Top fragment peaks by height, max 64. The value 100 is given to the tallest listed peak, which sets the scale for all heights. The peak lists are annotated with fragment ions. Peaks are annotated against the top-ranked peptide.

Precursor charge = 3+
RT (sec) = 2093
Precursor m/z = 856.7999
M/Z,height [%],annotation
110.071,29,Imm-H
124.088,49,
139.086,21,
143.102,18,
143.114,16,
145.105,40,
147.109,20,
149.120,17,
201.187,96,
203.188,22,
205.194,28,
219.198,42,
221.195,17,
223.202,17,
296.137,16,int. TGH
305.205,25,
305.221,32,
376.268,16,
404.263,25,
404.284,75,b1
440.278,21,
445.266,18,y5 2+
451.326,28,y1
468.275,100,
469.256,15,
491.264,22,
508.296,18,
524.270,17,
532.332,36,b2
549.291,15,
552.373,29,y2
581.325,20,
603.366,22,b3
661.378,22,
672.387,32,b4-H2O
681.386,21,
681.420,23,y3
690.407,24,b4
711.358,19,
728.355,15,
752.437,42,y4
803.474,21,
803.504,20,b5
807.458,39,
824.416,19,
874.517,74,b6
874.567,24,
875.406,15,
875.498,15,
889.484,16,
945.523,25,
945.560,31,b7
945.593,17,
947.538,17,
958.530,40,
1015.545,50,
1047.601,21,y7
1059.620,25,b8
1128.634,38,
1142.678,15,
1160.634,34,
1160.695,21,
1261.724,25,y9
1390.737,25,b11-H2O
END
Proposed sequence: [+304.2054]-VQASLAANTFTITGHAETK[+304.2054]
P(correct): 90%
PTMs: an iTRAQ 8-plex tag on the N-terminus and an iTRAQ 8-plex tag on K19; Error: -15.2 ppm; Share of listed intensity explained: 33%; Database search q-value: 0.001; Organism: Felis catus; Stretches of unproven order: T9-F10, T11-I12, T13-G14

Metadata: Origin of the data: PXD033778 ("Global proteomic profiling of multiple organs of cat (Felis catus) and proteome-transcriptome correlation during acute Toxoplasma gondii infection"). The sample is from Felis catus. Conditions of this sample: time: 7 days post-infection. Digestion protease: trypsin. The instrument was TripleTOF 5600.